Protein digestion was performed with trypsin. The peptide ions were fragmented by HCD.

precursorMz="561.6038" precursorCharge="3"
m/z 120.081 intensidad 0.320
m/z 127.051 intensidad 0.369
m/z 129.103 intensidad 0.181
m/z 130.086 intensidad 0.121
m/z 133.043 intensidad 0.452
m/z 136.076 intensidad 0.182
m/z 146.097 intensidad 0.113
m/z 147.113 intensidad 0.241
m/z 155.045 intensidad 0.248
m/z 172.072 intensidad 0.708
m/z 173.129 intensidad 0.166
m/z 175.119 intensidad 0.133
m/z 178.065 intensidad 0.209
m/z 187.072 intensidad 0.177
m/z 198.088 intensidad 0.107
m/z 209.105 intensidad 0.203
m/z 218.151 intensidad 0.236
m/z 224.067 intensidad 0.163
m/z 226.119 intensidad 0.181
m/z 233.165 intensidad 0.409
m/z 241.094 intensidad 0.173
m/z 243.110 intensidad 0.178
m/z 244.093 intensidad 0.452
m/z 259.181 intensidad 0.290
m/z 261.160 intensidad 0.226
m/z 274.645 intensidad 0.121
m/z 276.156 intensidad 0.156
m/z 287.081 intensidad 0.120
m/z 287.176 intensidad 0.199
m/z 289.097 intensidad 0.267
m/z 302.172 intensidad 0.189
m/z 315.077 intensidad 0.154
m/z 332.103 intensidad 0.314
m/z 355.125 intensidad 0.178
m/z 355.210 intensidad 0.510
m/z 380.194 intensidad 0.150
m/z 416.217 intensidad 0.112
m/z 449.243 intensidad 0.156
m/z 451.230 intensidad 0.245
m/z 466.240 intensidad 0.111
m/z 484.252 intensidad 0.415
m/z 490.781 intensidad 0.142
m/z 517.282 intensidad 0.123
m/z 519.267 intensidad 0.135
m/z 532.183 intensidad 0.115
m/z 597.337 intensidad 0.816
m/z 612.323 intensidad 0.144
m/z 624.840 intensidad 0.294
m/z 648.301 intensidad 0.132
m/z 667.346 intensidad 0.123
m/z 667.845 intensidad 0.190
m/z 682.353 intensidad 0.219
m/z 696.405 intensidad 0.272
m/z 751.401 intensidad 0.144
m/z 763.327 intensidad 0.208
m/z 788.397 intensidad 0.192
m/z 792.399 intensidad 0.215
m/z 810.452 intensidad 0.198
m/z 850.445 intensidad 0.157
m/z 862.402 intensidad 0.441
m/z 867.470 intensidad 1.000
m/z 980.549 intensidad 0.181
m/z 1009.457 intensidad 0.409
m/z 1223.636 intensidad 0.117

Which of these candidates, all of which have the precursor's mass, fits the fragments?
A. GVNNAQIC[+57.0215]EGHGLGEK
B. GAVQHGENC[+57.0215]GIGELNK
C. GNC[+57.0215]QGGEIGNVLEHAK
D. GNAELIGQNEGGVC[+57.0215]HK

C = GNC[+57.0215]QGGEIGNVLEHAK. Counting the matched b and y ions gives 2 for A, 2 for B, 14 for C and 3 for D.

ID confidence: 99%
Peaks accounted for: y1 147.113, y2 218.151, y3 355.210, y4 484.252, y5 597.337, y6 696.405, y7 810.452, y8 867.470, y9 980.549, y9^2 490.781, y12 1223.636, y12^2 612.323, b2 172.072, b3 332.103, y1-H2O 129.103, y1-NH3 130.086, y4-H2O 466.240, y8-NH3 850.445, y13-H2O^2 667.346, y13-NH3^2 667.845, b2-NH3 155.045, b3-NH3 315.077, internal GE 187.072, internal HA 209.105, internal QGG 243.110, internal GGE 244.093, internal C[+57.0215]Q 289.097, internal LEH 380.194, internal LEHA 451.230, imm. C(cam) 133.043